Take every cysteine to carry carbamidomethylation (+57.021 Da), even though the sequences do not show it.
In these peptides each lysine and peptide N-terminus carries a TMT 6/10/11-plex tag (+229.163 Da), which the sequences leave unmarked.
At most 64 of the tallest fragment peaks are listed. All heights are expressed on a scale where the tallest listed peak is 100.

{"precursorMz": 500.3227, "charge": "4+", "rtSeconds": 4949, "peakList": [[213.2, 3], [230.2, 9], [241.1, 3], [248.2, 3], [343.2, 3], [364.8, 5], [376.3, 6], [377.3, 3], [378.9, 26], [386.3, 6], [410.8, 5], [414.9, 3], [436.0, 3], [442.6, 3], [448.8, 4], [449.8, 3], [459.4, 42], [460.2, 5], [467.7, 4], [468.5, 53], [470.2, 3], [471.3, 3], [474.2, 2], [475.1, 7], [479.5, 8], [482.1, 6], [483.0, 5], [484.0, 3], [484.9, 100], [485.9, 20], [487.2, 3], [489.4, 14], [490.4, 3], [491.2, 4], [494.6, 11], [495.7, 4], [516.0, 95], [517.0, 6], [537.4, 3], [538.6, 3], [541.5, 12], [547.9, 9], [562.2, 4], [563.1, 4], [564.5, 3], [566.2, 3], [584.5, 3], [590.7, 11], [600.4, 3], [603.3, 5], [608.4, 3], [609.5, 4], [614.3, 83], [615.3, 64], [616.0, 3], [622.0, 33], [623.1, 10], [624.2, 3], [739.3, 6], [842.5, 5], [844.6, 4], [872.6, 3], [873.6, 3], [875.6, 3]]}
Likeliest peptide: GVITRPDLPSKK
Assignment confidence: high, 99%
Modifications: only the fixed ones
Matched intensity: 42%
Backbone bonds with an ion: 6 of 11
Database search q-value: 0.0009
Species: Homo sapiens
Precursor neutral mass: 1997.262 Da
Ion assignments:
  376.3 y_1
  378.9 b_5(2+)
  386.3 b_2
  459.4 y_4(2+)
  484.9 b_7(2+)
  516.0 y_5(2+)
  541.5 b_8(2+)
  600.4 b_4
  622.0 y_7(2+)

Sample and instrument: Sample organism: Homo sapiens. The proteins were cleaved with trypsin. The measurements used Orbitrap Fusion as the mass spectrometer and CID for fragmentation. MS2 resolution: low (0.5 m/z tolerance).